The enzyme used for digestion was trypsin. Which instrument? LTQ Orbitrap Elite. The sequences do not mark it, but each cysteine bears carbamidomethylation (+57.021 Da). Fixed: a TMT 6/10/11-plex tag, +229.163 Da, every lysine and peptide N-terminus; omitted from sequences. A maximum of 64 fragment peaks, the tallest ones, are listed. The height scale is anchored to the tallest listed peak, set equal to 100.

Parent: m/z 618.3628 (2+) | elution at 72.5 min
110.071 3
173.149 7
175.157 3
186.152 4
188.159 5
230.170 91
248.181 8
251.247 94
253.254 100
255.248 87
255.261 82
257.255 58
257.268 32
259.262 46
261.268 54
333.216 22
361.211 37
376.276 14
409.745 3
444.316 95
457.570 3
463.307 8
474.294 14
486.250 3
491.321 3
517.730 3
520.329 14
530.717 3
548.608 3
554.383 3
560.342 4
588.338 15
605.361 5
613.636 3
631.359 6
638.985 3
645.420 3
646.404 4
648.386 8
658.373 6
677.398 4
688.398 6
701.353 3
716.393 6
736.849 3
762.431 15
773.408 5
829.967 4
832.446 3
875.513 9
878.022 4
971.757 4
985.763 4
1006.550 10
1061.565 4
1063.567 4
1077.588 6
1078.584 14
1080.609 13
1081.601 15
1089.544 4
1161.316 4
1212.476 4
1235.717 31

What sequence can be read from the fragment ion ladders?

Precursor: m/z 618.3628; charge: 2+; neutral mass: 1234.711 Da.

With water plus a proton (19.018) as the starting point, the y ladder from the C-terminus reads:
y1 376.276: +357.258 = K(+229.16)
y2 463.307: +87.031 = S
y3 520.329: +57.022 = G
y4 648.386: +128.057 = Q
y5 762.431: +114.045 = N
y6 875.513: +113.082 = L/I
Mass difference, last y ion to MH+: 360.21 = M with the terminal +229.16

b series read N-terminus first; origin at a proton (1.007):
b1 361.211: +360.204 = M with the terminal +229.16
b2 474.294: +113.083 = L/I
b3 588.338: +114.044 = N
b4 716.393: +128.055 = Q
Interval from the last b ion to the full peptide (MH+ less H2O): 501.31 = residues not identified by this step

Match = MLNQGSK, mass (calc.) = 1234.711 Da. The masses do not tell L from I, so that choice is not read from the ladders.

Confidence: high, 99%
Assignments: cleaved tag at 230.170; a1 at 333.216; b1 at 361.211; y1 at 376.276; y2 at 463.307; b2 at 474.294; y3 at 520.329; a3 at 560.342; b3 at 588.338; y4-NH3 at 631.359; y4 at 648.386; a4 at 688.398; b4 at 716.393; y5 at 762.431; y6 at 875.513; parent at 1235.717